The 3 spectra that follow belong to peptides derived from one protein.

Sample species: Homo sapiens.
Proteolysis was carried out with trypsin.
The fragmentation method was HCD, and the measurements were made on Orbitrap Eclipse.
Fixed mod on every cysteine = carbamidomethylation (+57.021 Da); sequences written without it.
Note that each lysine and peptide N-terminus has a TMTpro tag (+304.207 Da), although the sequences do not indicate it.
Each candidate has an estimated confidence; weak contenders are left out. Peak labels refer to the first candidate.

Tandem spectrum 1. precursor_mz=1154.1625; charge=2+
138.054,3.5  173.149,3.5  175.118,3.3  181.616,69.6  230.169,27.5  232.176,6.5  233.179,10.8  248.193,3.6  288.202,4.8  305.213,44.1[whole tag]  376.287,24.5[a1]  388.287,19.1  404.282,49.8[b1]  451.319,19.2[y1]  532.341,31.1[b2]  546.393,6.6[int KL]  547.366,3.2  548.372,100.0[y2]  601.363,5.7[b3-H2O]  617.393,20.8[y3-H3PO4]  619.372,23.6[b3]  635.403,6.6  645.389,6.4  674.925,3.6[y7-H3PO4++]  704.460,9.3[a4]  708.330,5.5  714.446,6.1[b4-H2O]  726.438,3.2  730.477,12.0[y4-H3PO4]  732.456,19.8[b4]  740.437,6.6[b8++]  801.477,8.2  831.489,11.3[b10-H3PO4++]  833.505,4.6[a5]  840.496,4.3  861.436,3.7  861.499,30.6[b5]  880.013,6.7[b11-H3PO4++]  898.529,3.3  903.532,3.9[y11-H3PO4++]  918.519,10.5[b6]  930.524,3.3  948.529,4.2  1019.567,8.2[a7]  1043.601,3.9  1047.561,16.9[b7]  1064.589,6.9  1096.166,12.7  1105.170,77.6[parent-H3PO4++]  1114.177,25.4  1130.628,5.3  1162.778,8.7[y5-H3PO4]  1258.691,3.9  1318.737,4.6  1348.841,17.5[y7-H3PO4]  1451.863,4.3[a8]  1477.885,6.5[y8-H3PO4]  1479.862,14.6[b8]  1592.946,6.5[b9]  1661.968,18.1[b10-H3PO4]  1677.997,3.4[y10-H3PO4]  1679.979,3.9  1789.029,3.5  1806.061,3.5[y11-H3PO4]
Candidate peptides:
1. VQSLEGEKLS(ph)PK: very high

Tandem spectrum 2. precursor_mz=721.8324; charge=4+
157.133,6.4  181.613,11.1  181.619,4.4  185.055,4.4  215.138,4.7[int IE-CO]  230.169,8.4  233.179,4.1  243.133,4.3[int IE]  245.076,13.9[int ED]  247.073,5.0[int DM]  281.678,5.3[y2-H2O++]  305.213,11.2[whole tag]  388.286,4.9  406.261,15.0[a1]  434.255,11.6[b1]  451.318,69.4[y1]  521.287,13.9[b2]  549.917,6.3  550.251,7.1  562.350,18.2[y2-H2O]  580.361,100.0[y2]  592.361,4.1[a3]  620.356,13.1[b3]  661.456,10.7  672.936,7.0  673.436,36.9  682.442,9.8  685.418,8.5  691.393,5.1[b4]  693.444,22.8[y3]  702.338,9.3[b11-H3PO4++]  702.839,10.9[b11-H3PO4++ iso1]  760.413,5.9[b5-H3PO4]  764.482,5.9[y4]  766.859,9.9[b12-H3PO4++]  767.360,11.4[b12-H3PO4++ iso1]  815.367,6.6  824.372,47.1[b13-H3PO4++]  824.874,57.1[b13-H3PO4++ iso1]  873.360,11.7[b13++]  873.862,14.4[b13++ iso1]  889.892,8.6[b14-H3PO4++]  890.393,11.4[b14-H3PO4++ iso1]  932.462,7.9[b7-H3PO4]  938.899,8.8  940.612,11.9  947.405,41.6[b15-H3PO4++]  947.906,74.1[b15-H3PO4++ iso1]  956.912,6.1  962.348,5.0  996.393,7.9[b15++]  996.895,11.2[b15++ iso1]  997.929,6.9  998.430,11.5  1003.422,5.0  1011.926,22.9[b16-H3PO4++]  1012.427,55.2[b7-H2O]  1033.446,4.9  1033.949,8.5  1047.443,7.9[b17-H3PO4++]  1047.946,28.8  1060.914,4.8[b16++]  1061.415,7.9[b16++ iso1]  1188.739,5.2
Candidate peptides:
1. ESVAS(ph)GDDRAEEDMDEAIEK: very high

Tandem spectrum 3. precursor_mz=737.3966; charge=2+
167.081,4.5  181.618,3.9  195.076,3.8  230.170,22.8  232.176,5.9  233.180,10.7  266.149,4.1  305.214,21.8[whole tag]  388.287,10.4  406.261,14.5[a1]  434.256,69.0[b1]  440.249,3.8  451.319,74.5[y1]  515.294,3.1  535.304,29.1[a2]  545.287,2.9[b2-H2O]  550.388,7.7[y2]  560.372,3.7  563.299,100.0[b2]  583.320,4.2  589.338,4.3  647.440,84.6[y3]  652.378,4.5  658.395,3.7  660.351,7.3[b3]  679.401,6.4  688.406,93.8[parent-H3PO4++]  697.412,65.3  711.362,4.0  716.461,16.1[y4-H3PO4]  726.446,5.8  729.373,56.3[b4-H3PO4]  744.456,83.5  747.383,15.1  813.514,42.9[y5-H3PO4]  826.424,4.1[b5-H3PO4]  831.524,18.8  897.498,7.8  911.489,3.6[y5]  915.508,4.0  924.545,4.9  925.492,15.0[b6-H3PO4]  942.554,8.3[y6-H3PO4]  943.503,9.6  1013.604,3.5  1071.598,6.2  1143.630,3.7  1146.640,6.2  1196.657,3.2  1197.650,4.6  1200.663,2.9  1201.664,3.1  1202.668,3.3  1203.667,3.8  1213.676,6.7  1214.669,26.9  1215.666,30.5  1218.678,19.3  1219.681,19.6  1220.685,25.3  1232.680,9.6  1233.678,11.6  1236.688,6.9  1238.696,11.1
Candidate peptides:
1. EEPS(ph)PVK: very high

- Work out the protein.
  Microtubule-associated protein 1B (MAP1B, P46821).